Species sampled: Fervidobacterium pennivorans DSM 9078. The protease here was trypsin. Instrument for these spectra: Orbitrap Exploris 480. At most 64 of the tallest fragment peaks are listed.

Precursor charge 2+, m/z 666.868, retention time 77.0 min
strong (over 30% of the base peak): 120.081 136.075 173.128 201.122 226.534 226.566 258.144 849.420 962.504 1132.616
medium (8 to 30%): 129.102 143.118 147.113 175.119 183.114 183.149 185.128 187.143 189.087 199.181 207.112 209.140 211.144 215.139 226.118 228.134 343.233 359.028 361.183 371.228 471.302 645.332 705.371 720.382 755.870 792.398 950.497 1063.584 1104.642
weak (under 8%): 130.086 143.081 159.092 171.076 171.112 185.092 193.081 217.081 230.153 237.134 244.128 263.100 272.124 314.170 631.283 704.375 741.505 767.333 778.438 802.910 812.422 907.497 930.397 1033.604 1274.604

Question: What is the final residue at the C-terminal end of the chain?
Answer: Glutamate, E.

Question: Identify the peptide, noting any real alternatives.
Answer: TVGIIGFGNIGRE (confidence 99%)

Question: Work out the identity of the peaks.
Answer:
120.08	F immonium
143.12	int GI-CO
171.11	int GI
173.13	a2
183.11	b2-H2O
201.12	b2
228.13	int NI
230.15	a3
258.14	b3
343.23	a4
361.18	y3
371.23	b4
645.33	y6
792.40	y7
849.42	y8
962.50	y9
1132.62	y11

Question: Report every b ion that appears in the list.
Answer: b2, b3 and b4.

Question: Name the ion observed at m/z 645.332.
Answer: That's y6 at m/z 645.332, in other words the last 6 residues (GNIGRE), charge 1+.